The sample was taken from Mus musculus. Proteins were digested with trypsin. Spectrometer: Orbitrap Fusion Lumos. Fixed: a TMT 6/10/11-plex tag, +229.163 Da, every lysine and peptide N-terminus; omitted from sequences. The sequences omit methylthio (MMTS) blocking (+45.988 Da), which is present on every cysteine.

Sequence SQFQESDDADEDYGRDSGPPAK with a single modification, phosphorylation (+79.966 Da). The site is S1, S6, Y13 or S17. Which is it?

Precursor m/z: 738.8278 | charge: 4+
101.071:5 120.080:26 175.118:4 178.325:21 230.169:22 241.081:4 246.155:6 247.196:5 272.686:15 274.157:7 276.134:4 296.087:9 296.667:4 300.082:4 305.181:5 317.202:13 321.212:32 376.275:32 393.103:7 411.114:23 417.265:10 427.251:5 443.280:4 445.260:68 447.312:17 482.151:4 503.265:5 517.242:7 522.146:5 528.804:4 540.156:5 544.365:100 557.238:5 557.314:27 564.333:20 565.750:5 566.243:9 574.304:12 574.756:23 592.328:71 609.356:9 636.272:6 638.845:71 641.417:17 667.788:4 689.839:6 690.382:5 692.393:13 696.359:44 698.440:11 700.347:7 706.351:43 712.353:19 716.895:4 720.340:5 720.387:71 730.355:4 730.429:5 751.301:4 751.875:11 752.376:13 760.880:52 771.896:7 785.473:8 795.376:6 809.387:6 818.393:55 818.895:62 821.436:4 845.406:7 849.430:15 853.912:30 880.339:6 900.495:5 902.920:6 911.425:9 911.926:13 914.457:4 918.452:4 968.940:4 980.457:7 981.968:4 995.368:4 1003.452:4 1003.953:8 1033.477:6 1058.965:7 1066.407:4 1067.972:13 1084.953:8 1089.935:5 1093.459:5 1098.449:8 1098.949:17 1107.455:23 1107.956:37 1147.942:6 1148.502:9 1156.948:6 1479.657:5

For b2 at 445.260, b3 at 592.328 and b4 at 720.387, S6 gives a match and placement on S1 gives none. y10^2 at 638.845, y12^2 at 760.880 and y13^2 at 818.393: consistent with S6, not with Y13. Placement on S6 fits y10^2 at 638.845, y12^2 at 760.880 and y13^2 at 818.393; placement on S17 does not. Modification site S6, peptide SQFQES[+79.9663]DDADEDYGRDSGPPAK.

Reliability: near certain, 99%
Explained peaks: 101.071 = immonium Q | 120.080 = immonium F | 230.169 = intact tag | 272.686 = y3^2 | 276.134 = internal-QF | 317.202 = b1 | 321.212 = y4^2 | 376.275 = y1 | 417.265 = a2 | 427.251 = b2-18 | 445.260 = b2 | 447.312 = y2 | 528.804 = y8^2 | 544.365 = y3 | 557.314 = y9^2 | 564.333 = a3 | 592.328 = b3 | 638.845 = y10^2 | 641.417 = y4 | 692.393 = a4 | 696.359 = y11^2 | 698.440 = y5 | 720.387 = b4 | 751.875 = y12-18^2 | 752.376 = y12-18^2 13C | 760.880 = y12^2 | 785.473 = y6 | 809.387 = y13-18^2 | 818.393 = y13^2 | 818.895 = y13^2 13C | 821.436 = a5 | 845.406 = y14-17^2 | 849.430 = b5 | 853.912 = y14^2 | 900.495 = y7 | 902.920 = y15-17^2 | 911.425 = y15^2 | 911.926 = y15^2 13C | 918.452 = b6-98 | 968.940 = y16^2 | 1003.452 = y17-98^2 | 1003.953 = y17-98^2 13C | 1033.477 = b7-98 | 1067.972 = y18-98^2 | 1107.455 = b18-98^2 | 1107.956 = y18-18^2 | 1148.502 = b8-98